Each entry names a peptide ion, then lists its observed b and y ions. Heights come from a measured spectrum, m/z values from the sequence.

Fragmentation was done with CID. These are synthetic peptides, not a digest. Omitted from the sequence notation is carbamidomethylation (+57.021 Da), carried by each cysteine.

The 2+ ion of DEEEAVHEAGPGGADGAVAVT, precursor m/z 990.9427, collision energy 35
290.171:1 <y3>,
374.119:1 <b3>,
389.239:1 <y4>,
460.277:1 <y5>,
503.162:1 <b4>,
517.298:1 <y6>,
574.199:1 <b5>,
611.255:1 <b12^2>,
632.325:1 <y7>,
673.268:3 <b6>,
675.284:1 <b14^2>,
703.362:1 <y8>,
704.347:1 <y16^2>,
732.797:1 <b15^2>,
760.384:2 <y9>,
761.308:2 <b16^2>,
796.827:16 <b17^2>,
804.387:1 <y18^2>,
810.326:2 <b7>,
817.405:2 <y10>,
846.361:35 <b18^2>,
868.908:1 <y19^2>,
881.879:81 <b19^2>,
914.458:12 <y11>,
931.414:100 <b20^2>,
933.429:1 <y20^2>,
939.369:3 <b8>,
971.479:16 <y12>,
1010.406:19 <b9>,
1042.516:1 <y13>,
1067.428:16 <b10>,
1164.480:1 <b11>,
1171.559:2 <y14>,
1221.502:3 <b12>,
1278.523:2 <b13>,
1308.618:5 <y15>,
1349.560:6 <b14>,
1407.686:2 <y16>,
1464.587:5 <b15>,
1478.723:1 <y17>,
1521.609:1 <b16>,
1592.646:6 <b17>,
1607.766:1 <y18>,
1691.714:7 <b18>,
1762.751:1 <b19>

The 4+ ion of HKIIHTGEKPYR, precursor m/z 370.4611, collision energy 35
127.087:1 <b3^3>,
175.119:13 <y1>,
188.448:1 <y4^3>,
190.126:1 <b3^2>,
210.468:1 <b5^3>,
218.121:92 <y3^2>,
231.462:1 <y5^3>,
244.150:1 <b6^3>,
246.668:3 <b4^2>,
250.470:1 <y6^3>,
266.161:8 <b2>,
282.169:5 <y4^2>,
284.152:2 <y7^3>,
306.171:3 <b8^3>,
315.198:61 <b5^2>,
329.838:14 <y8^3>,
338.182:37 <y2>,
346.690:2 <y5^2>,
348.870:8 <b9^3>,
365.722:4 <b6^2>,
375.201:10 <y6^2>,
379.245:7 <b3>,
381.221:4 <b10^3>,
394.232:6 <b7^2>,
405.228:9 <y10^3>,
425.725:49 <y7^2>,
435.235:100 <y3>,
435.575:100 <b11^3>,
447.926:16 <y11^3>,
458.754:19 <b8^2>,
492.329:11 <b4>,
494.254:14 <y8^2>,
522.801:26 <b9^2>,
550.796:3 <y9^2>,
563.330:3 <y4>,
571.327:1 <b10^2>,
607.338:3 <y10^2>,
629.388:2 <b5>,
692.373:1 <y5>,
730.436:1 <b6>,
749.394:1 <y6>,
787.457:1 <b7>,
850.442:1 <y7>,
916.500:1 <b8>,
987.501:1 <y8>

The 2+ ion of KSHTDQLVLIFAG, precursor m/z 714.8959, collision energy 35
216.134:1 <b2>,
294.145:8 <y3>,
349.167:1 <b6^2>,
353.193:1 <b3>,
405.709:1 <b7^2>,
407.229:3 <y4>,
454.241:1 <b4>,
455.243:3 <b8^2>,
511.785:18 <b9^2>,
520.313:5 <y5>,
568.327:41 <b10^2>,
569.268:22 <b5>,
607.332:1 <y11^2>,
619.381:4 <y6>,
641.861:100 <b11^2>,
677.380:94 <b12^2>,
697.326:17 <b6>,
732.465:1 <y7>,
810.410:3 <b7>,
860.524:1 <y8>,
909.479:15 <b8>,
975.551:1 <y9>,
1022.563:14 <b9>,
1076.599:1 <y10>,
1135.647:31 <b10>,
1213.658:1 <y11>,
1282.715:1 <b11>,
1300.690:2 <y12>

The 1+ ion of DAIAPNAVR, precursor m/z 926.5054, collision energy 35
274.187:1 <y2>,
300.155:1 <b3>,
345.224:1 <y3>,
371.193:1 <b4>,
459.267:1 <y4>,
468.245:1 <b5>,
556.320:4 <y5>,
582.288:1 <b6>,
627.357:2 <y6>,
653.325:1 <b7>,
740.441:2 <y7>,
752.394:1 <b8>,
811.478:100 <y8>

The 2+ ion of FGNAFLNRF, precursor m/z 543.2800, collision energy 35
166.086:1 <y1>,
205.097:5 <b2>,
275.161:1 <y4^2>,
319.140:20 <b3>,
322.187:9 <y2>,
348.695:1 <y5^2>,
384.214:2 <y6^2>,
390.177:34 <b4>,
436.230:48 <y3>,
441.235:6 <y7^2>,
460.741:18 <b8^2>,
469.746:2 <y8^2>,
537.246:1 <b5>,
549.314:79 <y4>,
650.330:9 <b6>,
696.383:100 <y5>,
764.373:1 <b7>,
767.420:22 <y6>,
881.463:10 <y7>,
920.474:4 <b8>,
938.484:6 <y8>

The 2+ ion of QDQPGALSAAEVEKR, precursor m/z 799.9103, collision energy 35
244.093:3 <b2>,
303.214:25 <y2>,
372.151:14 <b3>,
432.257:9 <y3>,
445.241:2 <y8^2>,
469.204:3 <b4>,
501.783:6 <y9^2>,
526.226:5 <b5>,
531.325:23 <y4>,
537.301:7 <y10^2>,
597.263:5 <b6>,
614.338:82 <y12^2>,
660.367:19 <y5>,
678.367:100 <y13^2>,
710.347:12 <b7>,
731.405:25 <y6>,
735.881:31 <y14^2>,
802.442:3 <y7>,
868.416:4 <b9>,
889.474:59 <y8>,
939.453:5 <b10>,
1002.558:40 <y9>,
1068.496:9 <b11>,
1073.595:11 <y10>,
1130.616:8 <y11>,
1167.564:9 <b12>,
1227.669:75 <y12>,
1296.607:8 <b13>,
1355.728:5 <y13>,
1424.702:13 <b14>,
1470.755:1 <y14>

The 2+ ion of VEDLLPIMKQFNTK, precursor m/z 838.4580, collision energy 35
248.160:1 <y2>,
344.145:10 <b3>,
362.203:1 <y3>,
448.737:1 <y7^2>,
457.229:6 <b4>,
505.279:1 <y8^2>,
509.272:2 <y4>,
520.296:1 <b9^2>,
553.805:12 <y9^2>,
570.313:6 <b5>,
584.326:1 <b10^2>,
610.347:3 <y10^2>,
637.330:4 <y5>,
666.889:8 <y11^2>,
667.366:8 <b6>,
714.881:1 <b12^2>,
724.403:11 <y12^2>,
765.405:7 <b13^2>,
765.425:7 <y6>,
780.450:2 <b7>,
788.924:2 <y13^2>,
896.466:6 <y7>,
911.491:1 <b8>,
1009.550:2 <y8>,
1039.586:1 <b9>,
1106.603:100 <y9>,
1167.644:2 <b10>,
1219.687:7 <y10>,
1314.713:1 <b11>,
1332.771:1 <y11>,
1428.755:2 <b12>,
1447.798:1 <y12>,
1529.803:1 <b13>,
1576.840:1 <y13>

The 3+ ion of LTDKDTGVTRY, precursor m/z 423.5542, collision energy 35
182.081:1 <y1>,
215.139:11 <b2>,
220.119:3 <y3^2>,
269.653:5 <y4^2>,
287.148:1 <b5^2>,
298.164:1 <y5^2>,
330.166:1 <b3>,
338.182:6 <y2>,
348.687:2 <y6^2>,
366.182:6 <b7^2>,
406.201:1 <y7^2>,
415.716:5 <b8^2>,
439.230:46 <y3>,
458.261:1 <b4>,
466.240:1 <b9^2>,
470.248:5 <y8^2>,
527.762:100 <y9^2>,
538.298:8 <y4>,
544.291:4 <b10^2>,
573.288:1 <b5>,
578.286:55 <y10^2>,
595.320:5 <y5>,
674.336:3 <b6>,
696.367:1 <y6>,
731.357:12 <b7>,
811.394:1 <y7>,
830.425:1 <b8>,
939.489:1 <y8>

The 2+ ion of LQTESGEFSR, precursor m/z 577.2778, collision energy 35
175.119:1 <y1>,
242.150:29 <b2>,
262.151:3 <y2>,
343.198:6 <b3>,
406.183:1 <y7^2>,
409.219:6 <y3>,
456.707:1 <y8^2>,
472.240:5 <b4>,
520.736:6 <y9^2>,
538.262:3 <y4>,
595.283:10 <y5>,
616.294:1 <b6>,
682.315:18 <y6>,
745.336:2 <b7>,
811.358:17 <y7>,
892.405:2 <b8>,
912.406:100 <y8>,
979.437:1 <b9>,
1040.464:1 <y9>

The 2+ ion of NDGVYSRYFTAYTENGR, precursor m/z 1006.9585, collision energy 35
287.099:1 <b3>,
346.183:3 <y3>,
386.167:1 <b4>,
475.226:1 <y4>,
478.217:1 <b8^2>,
549.230:1 <b5>,
576.274:1 <y5>,
602.275:1 <b10^2>,
611.280:1 <y10^2>,
689.331:1 <y11^2>,
732.847:1 <y12^2>,
739.337:2 <y6>,
769.849:1 <b13^2>,
792.363:2 <b7>,
810.374:3 <y7>,
814.379:1 <y13^2>,
863.913:1 <y14^2>,
892.424:100 <y15^2>,
911.422:3 <y8>,
949.937:1 <y16^2>,
955.427:1 <b8>,
1058.490:3 <y9>,
1102.495:1 <b9>,
1203.543:1 <b10>,
1221.553:6 <y10>,
1274.580:2 <b11>,
1437.643:1 <b12>,
1464.687:1 <y12>,
1538.691:1 <b13>,
1627.750:1 <y13>,
1726.818:1 <y14>,
1781.777:1 <b15>,
1783.840:1 <y15>,
1838.798:1 <b16>

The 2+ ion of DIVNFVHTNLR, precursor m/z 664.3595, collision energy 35
229.118:14 <b2>,
288.203:4 <y2>,
320.680:4 <y5^2>,
328.187:8 <b3>,
370.214:4 <y6^2>,
402.246:13 <y3>,
413.216:1 <b7^2>,
442.230:8 <b4>,
443.748:9 <y7^2>,
463.740:1 <b8^2>,
500.770:41 <y8^2>,
503.294:50 <y4>,
520.762:1 <b9^2>,
550.304:55 <y9^2>,
577.304:3 <b10^2>,
589.298:34 <b5>,
606.846:44 <y10^2>,
640.353:100 <y5>,
688.366:9 <b6>,
739.421:62 <y6>,
825.425:19 <b7>,
886.489:32 <y7>,
926.473:6 <b8>,
1000.532:40 <y8>,
1040.516:3 <b9>,
1099.601:9 <y9>,
1153.600:8 <b10>

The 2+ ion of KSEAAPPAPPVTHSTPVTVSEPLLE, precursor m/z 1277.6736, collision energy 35
374.229:1 <y3>,
416.214:1 <b4>,
471.281:20 <y4>,
487.251:11 <b5>,
584.304:2 <b6>,
600.324:2 <y5>,
642.341:2 <b13^2>,
681.357:1 <b7>,
687.356:4 <y6>,
736.381:1 <b15^2>,
752.394:35 <b8>,
755.393:1 <y14^2>,
784.907:1 <b16^2>,
786.424:2 <y7>,
834.441:4 <b17^2>,
849.446:3 <b9>,
853.454:1 <y16^2>,
884.965:5 <b18^2>,
887.472:5 <y8>,
934.499:29 <b19^2>,
937.499:1 <y18^2>,
946.499:2 <b10>,
978.015:9 <b20^2>,
986.540:2 <y9>,
1034.552:23 <y20^2>,
1042.537:100 <b21^2>,
1045.568:9 <b11>,
1070.070:1 <y21^2>,
1083.593:14 <y10>,
1091.063:6 <b22^2>,
1105.589:2 <y22^2>,
1146.615:10 <b12>,
1147.605:42 <b23^2>,
1170.110:1 <y23^2>,
1184.641:4 <y11>,
1204.147:100 <b24^2>,
1213.626:9 <y24^2>,
1283.674:4 <b13>,
1370.706:9 <b14>,
1408.732:7 <y13>,
1471.754:28 <b15>,
1509.780:7 <y14>,
1568.807:1 <b16>,
1608.848:1 <y15>,
1667.875:21 <b17>,
1705.901:3 <y16>,
1768.923:4 <b18>,
1802.953:53 <y17>,
1867.991:20 <b19>,
1873.991:3 <y18>,
1955.023:4 <b20>,
1971.043:5 <y19>

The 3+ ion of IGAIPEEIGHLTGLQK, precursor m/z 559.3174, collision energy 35
171.113:3 <b2>,
223.142:1 <y4^2>,
242.150:13 <b3>,
273.666:1 <y5^2>,
275.171:1 <y2>,
330.208:1 <y6^2>,
355.234:12 <b4>,
398.737:1 <y7^2>,
427.248:1 <y8^2>,
445.277:1 <y4>,
452.287:1 <b5>,
483.790:1 <y9^2>,
509.272:1 <b10^2>,
546.325:1 <y5>,
548.311:1 <y10^2>,
581.329:1 <b6>,
612.833:1 <y11^2>,
616.338:1 <b12^2>,
659.409:1 <y6>,
661.359:100 <y12^2>,
701.390:1 <b14^2>,
710.372:1 <b7>,
717.901:13 <y13^2>,
753.420:20 <y14^2>,
765.420:1 <b15^2>,
781.930:40 <y15^2>,
796.468:1 <y7>,
823.456:1 <b8>,
853.489:1 <y8>,
880.477:1 <b9>,
966.573:1 <y9>,
1017.536:1 <b10>,
1095.616:1 <y10>,
1288.690:1 <b13>,
1321.711:1 <y12>